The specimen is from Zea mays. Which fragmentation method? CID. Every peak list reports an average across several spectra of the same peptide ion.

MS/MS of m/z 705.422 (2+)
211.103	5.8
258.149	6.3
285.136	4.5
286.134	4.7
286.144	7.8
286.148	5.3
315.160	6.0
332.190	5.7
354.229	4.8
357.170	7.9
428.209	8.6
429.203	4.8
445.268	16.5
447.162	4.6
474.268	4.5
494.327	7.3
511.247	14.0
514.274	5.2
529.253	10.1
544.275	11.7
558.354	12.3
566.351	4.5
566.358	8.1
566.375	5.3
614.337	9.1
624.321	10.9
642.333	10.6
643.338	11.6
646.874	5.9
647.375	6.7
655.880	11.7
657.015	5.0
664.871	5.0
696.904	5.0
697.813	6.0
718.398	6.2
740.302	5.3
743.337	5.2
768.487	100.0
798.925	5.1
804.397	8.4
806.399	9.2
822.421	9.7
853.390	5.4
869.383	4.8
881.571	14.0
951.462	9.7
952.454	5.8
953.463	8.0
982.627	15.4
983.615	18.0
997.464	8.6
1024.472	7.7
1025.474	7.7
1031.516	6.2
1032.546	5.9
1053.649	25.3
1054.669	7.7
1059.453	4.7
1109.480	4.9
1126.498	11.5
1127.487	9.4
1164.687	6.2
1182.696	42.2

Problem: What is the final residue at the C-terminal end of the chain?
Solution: K, lysine.

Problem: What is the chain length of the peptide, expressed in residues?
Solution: Number of residues: 13.

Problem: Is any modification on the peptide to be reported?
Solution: The answer is no.

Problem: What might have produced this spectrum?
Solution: VQEATLPIILQGK 0.99

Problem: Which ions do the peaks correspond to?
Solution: b2-NH3 = 211.103 | y3-NH3 = 315.160 | y3 = 332.190 | b3 = 357.170 | b4 = 428.209 | y4 = 445.268 | b5-H2O = 511.247 | b5 = 529.253 | y5 = 558.354 | a6 = 614.337 | b6-H2O = 624.321 | b6 = 642.333 | y12-H2O++ = 646.874 | y12-NH3++ = 647.375 | y12++ = 655.880 | precursor-NH3++ = 696.904 | y7 = 768.487 | y8 = 881.571 | y9 = 982.627 | y9 isotope = 983.615 | y10 = 1053.649 | y10 isotope = 1054.669 | y11-H2O = 1164.687 | y11 = 1182.696